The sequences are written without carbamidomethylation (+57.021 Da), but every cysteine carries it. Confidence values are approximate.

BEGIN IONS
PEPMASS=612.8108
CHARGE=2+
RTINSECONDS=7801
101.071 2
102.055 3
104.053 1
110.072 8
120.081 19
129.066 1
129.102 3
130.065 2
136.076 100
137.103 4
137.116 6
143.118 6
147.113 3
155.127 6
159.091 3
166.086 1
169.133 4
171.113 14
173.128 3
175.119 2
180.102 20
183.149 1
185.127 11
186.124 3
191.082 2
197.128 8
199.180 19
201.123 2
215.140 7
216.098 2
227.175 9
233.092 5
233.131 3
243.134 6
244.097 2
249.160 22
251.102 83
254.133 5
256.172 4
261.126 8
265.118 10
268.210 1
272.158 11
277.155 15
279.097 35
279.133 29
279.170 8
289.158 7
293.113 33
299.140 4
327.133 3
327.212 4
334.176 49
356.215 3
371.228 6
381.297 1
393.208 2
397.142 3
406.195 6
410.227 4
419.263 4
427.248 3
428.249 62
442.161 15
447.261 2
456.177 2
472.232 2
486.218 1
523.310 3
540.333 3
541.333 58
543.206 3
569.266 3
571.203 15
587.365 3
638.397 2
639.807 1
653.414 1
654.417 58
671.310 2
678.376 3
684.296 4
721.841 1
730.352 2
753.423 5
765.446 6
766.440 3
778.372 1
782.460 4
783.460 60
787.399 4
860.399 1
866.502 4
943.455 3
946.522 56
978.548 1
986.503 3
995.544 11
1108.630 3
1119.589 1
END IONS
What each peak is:
y(1): 175.119
y(6): 654.417
y(7): 783.460
y(8): 946.522
b(2): 279.097
b(3): 442.161
b(4): 571.203
b(5): 684.296
y(7)-NH3: 766.440
a(2): 251.102
a(4): 543.206
LG-CO internal: 143.118
VP-CO internal: 169.133
LG internal: 171.113
VP internal: 197.128
IL-CO internal: 199.180
Q[Deamidated]I-CO internal: 215.140
IL internal: 227.175
Q[Deamidated]I internal: 243.134
YQ[Deamidated]-CO internal: 265.118
YQ[Deamidated] internal: 293.113
YY-CO internal: 299.140
YY internal: 327.133
Q[Deamidated]IL internal: 356.215
YQ[Deamidated]I internal: 406.195
YYQ[Deamidated] internal: 456.177
Y immonium: 136.076
Putative IDs:
* DYYQ[Deamidated]ILGVPR 70%
* other 30%
Measured neutral mass: 1223.607 Da

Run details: Species of origin: Homo sapiens. Method used for fragmentation: HCD.